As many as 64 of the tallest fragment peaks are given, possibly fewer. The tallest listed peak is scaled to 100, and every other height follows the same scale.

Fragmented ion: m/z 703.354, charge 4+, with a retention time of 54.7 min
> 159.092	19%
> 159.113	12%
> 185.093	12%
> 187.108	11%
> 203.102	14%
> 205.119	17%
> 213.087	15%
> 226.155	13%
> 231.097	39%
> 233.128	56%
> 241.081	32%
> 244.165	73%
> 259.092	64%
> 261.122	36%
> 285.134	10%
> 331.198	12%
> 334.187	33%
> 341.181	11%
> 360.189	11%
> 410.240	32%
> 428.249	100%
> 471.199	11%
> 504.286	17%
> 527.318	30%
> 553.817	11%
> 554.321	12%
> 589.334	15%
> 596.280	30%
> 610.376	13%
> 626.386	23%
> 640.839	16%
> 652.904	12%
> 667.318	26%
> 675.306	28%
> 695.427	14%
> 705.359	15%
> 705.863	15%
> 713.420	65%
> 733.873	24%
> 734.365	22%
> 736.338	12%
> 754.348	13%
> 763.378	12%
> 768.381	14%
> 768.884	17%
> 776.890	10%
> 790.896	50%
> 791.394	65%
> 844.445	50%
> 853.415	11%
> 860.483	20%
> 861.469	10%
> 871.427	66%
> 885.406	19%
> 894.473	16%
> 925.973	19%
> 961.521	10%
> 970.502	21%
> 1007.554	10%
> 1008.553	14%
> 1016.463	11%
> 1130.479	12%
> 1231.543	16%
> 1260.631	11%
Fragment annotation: 205.119 y2, 675.306 y6, 871.427 y8, 970.502 y9, 203.102 b2, 894.473 b8, 1007.554 b9, 504.286 b9^2, 553.817 b10^2, 589.334 b11^2, 640.839 b12^2, 705.359 b13^2, 733.873 b14^2, 790.896 b15^2, 187.108 y2-H2O, 853.415 y8-H2O, 185.093 b2-H2O, 763.378 b7-H2O, 334.187 internal PVH, 360.189 internal PYV, 471.199 internal HFDA, 596.280 internal PVHFD, 667.318 internal PVHFDA, 554.321 b10^2 13C, 705.863 b13^2 13C, 791.394 b15^2 13C
Candidate: TTQANKHIIVACEGNPYVPVHFDASV (near certain)
Mods: none
Calculated monoisotopic mass: 2809.3857 Da
Explained intensity: 37%
Taxon: Bos taurus
Observed mass: 2809.387 Da
Order taken from the database: Q3-I8, P16-Y17, P19-V20, H21-A24, S25-V26

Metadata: The biological material was derived from Mus musculus. Sample conditions: strain: NIH-3T3; material: fibroblast cells; treatment: retroviral transduction of ARHGAP36-LAP; time: 24 hours after transduction; medium: DMEM with 10% calf serum; extract: LAP tandem affinity purification (anti-GFP and S-protein beads), on-bead digest. The digest was prepared with trypsin.